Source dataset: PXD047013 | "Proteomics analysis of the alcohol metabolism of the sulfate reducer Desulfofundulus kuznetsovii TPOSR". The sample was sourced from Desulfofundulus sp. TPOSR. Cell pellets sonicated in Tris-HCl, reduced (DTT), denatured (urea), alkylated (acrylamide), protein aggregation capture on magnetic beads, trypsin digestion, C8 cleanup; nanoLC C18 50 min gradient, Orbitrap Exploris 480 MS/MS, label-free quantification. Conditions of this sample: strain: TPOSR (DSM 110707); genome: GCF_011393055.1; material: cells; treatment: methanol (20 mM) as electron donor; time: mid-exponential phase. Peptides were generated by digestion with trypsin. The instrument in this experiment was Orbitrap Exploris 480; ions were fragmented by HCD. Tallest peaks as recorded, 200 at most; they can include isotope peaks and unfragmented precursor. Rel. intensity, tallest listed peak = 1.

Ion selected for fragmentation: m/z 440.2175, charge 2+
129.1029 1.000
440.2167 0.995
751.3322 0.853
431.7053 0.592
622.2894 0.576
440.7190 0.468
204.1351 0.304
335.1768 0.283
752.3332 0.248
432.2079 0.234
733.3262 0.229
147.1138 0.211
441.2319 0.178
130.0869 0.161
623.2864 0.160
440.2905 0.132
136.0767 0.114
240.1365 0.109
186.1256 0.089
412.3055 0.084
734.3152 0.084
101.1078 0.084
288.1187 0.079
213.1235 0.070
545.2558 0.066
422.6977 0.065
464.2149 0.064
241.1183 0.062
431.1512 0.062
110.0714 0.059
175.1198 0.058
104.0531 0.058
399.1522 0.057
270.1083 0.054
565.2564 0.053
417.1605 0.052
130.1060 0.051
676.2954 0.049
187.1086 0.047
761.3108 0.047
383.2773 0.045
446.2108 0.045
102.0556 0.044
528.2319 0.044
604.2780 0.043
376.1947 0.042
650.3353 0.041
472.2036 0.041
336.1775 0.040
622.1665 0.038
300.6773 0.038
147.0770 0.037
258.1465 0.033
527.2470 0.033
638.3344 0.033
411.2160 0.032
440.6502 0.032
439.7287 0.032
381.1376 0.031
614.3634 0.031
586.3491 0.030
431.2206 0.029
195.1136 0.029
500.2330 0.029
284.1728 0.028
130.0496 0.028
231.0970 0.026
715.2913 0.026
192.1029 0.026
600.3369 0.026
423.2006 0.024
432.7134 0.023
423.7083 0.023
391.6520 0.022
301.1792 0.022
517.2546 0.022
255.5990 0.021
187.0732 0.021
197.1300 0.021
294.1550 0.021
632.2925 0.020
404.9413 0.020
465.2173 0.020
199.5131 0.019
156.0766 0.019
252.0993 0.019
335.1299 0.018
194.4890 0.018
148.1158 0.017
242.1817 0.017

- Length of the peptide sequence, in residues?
  8 residues.

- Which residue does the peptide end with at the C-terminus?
  That is lysine (K).

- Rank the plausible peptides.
  KEGTEMGK 0.99

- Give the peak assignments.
  129.1029 y1-H2O, 440.2167 p^2, 751.3322 y7, 431.7053 p-NH3^2, 622.2894 y6, 440.7190 p^2 13C, 204.1351 y2, 335.1768 y3, 752.3332 y7 13C, 432.2079 p-NH3^2 13C, 733.3262 b7, 147.1138 y1, 130.0869 y1-NH3, 240.1365 b2-H2O, 186.1256 y2-H2O, 734.3152 y7-NH3, 101.1078 a1, 288.1187 internal EGT, 545.2558 b5, 464.2149 y4, 241.1183 b2-NH3, 104.0531 Imm-M, 270.1083 internal EGT-H2O, 417.1605 internal EGTE, 130.1060 y1-H2O 13C, 676.2954 b6, 187.1086 y2-NH3, 446.2108 y4-H2O, 102.0556 Imm-E, 528.2319 b5-NH3, 604.2780 y6-H2O, 336.1775 y3 13C, 258.1465 b2, 527.2470 b5-H2O, 231.0970 internal TE, 432.7134 p-NH3^2 13C2, 187.0732 internal EG, 465.2173 y4 13C, 148.1158 y1 13C

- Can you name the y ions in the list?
  y1, y2, y3, y4, y6 and y7.

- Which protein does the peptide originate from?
  Adenylate kinase (adk, A0A6N7IUR6, Desulfofundulus thermobenzoicus), residues 40 to 47 (not unique: other genes encoding it, 1).

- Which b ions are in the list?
  b2, b5, b6 and b7.